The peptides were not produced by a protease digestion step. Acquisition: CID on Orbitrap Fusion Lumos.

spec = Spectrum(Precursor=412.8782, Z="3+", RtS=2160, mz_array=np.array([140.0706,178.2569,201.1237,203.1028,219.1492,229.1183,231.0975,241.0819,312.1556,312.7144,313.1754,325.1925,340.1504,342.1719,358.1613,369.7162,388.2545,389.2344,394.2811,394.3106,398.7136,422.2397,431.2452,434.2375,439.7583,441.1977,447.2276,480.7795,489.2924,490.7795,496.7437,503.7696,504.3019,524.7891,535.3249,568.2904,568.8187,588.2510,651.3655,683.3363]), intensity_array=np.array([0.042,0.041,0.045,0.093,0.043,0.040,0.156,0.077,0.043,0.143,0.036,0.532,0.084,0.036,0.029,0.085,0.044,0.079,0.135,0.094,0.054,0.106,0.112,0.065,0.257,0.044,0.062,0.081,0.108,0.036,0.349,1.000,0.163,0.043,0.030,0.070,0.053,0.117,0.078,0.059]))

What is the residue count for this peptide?
10 amino acid residues.

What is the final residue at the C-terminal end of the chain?
Phenylalanine [F].

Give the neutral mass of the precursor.
1235.613 Da, found by subtracting 1.00728 from the m/z and multiplying the difference by 3.

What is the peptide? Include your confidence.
{"TELEDARQKF": 0.99}

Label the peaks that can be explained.
a2 at 203.1028, b2 at 231.0975, y5 2+ at 325.1925, internal LED-H2O at 340.1504, internal LED at 358.1613, y3 at 422.2397, y7 2+ at 447.2276, y8 2+ at 503.7696, y9 2+ at 568.2904, b5 at 588.2510